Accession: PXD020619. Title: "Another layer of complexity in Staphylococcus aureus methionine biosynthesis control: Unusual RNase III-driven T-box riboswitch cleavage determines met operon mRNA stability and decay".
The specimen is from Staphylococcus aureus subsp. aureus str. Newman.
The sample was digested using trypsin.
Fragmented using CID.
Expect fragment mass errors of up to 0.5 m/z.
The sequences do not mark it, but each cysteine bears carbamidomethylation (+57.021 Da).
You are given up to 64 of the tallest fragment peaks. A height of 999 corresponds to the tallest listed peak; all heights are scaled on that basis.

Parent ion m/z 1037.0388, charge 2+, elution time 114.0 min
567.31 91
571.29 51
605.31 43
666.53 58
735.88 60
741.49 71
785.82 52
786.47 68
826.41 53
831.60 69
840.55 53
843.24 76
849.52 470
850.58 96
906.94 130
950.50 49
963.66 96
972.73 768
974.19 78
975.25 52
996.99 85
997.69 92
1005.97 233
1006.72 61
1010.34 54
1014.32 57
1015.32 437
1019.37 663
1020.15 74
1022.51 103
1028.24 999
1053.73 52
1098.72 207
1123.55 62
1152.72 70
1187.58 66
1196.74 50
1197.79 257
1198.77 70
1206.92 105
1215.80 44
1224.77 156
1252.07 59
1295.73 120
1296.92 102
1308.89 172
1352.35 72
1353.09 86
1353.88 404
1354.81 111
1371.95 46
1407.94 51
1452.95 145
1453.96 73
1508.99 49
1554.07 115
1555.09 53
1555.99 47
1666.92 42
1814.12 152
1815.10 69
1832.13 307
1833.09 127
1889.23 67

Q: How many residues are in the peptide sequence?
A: It has 19 residues.

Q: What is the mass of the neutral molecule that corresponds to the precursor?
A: First m/z − 1.00728, then × 2: 2072.063 Da.

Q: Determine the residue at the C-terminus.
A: Arginine, symbol R.

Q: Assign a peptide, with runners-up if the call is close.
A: EMGALTVGVVTR[Label:13C(6)15N(4)]PFSFEGR[Label:13C(6)15N(4)] (high)

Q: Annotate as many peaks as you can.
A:
* 605.31 = y5
* 849.52 = y7 +PF
* 1015.32 = y8 +R[Label:13C(6)15N(4)]
* 1215.80 = y10 +VT
* 1371.95 = y12 +GV
* 786.47 = y14++ +TV
* 906.94 = y17++ +GAL
* 972.73 = y18++ +M
* 1224.77 = b12
* 1832.13 = b17
* 1889.23 = b18 +G
* 831.60 = y7-H2O
* 997.69 = y8-H2O
* 1098.72 = y9-H2O
* 1197.79 = y10-H2O
* 1452.95 = y13-H2O
* 1666.92 = y15-H2O
* 963.66 = y18-H2O++
* 741.49 = b8-H2O
* 840.55 = b9-H2O
* 1206.92 = b12-H2O
* 1814.12 = b17-H2O
* 1196.74 = a12
* 1028.24 = parent-H2O++
* 850.58 = y7 13C
* 1833.09 = b17 13C

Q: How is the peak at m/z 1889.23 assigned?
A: Ion: b18. m/z: 1889.23. Corresponds to the first 18 residues (EMGALTVGVVTRPFSFEG), charge 1+.

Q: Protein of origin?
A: Cell division protein FtsZ (ftsZ, P0A031), residues 123 to 141 (not unique: other genes encoding it, 2).